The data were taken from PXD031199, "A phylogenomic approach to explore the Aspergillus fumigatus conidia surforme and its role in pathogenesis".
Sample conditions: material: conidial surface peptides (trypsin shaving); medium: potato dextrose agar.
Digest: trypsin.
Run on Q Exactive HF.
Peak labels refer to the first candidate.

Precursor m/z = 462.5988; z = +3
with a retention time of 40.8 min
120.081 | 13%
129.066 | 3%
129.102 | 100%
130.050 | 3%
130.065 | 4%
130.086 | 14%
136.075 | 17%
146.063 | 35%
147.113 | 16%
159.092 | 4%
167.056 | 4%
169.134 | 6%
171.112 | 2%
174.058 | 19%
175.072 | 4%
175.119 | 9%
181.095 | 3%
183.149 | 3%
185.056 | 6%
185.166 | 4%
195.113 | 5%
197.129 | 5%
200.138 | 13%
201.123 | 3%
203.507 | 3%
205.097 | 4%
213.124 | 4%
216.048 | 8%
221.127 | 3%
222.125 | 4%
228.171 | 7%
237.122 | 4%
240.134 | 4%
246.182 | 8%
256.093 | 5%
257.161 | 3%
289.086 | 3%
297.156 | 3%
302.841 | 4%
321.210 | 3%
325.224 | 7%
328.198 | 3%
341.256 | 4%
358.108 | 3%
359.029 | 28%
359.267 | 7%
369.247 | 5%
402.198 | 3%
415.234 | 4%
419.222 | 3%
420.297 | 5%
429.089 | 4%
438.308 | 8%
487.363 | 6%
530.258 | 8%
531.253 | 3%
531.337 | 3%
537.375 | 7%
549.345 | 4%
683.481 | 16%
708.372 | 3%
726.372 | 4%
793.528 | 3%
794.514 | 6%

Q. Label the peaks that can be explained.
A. 147.113 [y1] | 246.182 [y2] | 359.267 [y3] | 487.363 [y4] | 683.481 [y6] | 174.058 [b1] | 289.086 [b2] | 129.102 [y1-H2O] | 130.086 [y1-NH3] | 228.171 [y2-H2O] | 341.256 [y3-H2O] | 794.514 [y7-NH3] | 358.108 [b3-H2O] | 146.063 [a1] | 325.224 [int PVK] | 328.198 [int AKQ] | 402.198 [int DSAK] | 438.308 [int PVKL] | 537.375 [int PVKLV]

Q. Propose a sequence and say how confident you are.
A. [+42.0106]-MDSAKQPVKLVK
Match confidence: near certain